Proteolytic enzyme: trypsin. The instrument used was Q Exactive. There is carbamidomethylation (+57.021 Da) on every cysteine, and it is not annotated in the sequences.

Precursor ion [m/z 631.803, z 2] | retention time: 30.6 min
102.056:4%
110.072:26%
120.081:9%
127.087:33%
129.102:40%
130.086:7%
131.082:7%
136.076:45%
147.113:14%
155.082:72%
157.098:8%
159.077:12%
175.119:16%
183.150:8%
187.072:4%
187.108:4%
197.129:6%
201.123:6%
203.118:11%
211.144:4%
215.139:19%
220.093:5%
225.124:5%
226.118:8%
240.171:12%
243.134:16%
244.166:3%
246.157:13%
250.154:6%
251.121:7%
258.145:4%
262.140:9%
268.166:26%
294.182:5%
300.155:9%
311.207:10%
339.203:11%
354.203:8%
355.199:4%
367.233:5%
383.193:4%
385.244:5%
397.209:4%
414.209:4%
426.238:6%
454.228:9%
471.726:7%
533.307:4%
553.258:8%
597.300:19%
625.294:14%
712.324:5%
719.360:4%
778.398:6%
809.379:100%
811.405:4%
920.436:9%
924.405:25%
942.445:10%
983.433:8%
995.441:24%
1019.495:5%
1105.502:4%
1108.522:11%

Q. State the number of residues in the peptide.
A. Peptide length = 12 residues.

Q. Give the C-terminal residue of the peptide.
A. It is arginine (R).

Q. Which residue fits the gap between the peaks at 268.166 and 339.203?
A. For a gap of 71.037, the match is alanine (A), with residue mass 71.037.

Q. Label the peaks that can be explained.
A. 127.087 a2, 136.076 imm. Y, 155.082 b2, 159.077 internal AD-CO, 175.119 y1, 183.150 internal PL-CO, 187.072 internal AD, 211.144 internal PL, 240.171 a3, 246.157 y2, 250.154 b3-H2O, 268.166 b3, 300.155 internal LAD, 311.207 a4, 339.203 b4, 397.209 internal PLAD, 426.238 a5, 454.228 b5, 597.300 y5, 712.324 y6, 809.379 y7, 924.405 y8, 995.441 y9, 1108.522 y10

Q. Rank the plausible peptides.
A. GPLADPDTSYAR (confidence 99%)

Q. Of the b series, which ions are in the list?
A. b2, b3, b4 and b5.

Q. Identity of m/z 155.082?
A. Ion b2 is the peak at m/z 155.082: the first 2 residues (GP), charge 1+.

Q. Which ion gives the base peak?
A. Ion y7 is the peak at m/z 809.379: the last 7 residues (PDTSYAR), charge 1+.